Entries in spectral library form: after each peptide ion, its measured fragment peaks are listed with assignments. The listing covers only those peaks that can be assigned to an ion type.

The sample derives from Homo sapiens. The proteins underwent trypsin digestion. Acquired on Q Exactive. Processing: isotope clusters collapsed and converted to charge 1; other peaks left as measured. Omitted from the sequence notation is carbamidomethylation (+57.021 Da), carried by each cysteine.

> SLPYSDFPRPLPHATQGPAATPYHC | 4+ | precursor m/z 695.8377
110.072(9.01) imm(H)
173.128(35.47) a2+
179.048(1.00) y1+
201.123(9.68) b2+
233.128(8.05) internal-PY-CO
261.124(3.72) internal-PY
316.107(7.96) y2+
463.178(2.13) internal-PYSD
576.222(9.27) y4+
677.268(2.57) y5+
748.303(2.53) y6+
916.393(6.83) y8+
973.412(6.84) y9+
1084.465(2.31) y10-NH3+
1202.507(1.07) y11+
2118.021(5.02) y19+
2320.083(12.57) y21+
2562.202(15.70) y23-H2O+
2580.205(100.00) y23+
Certainty: 99%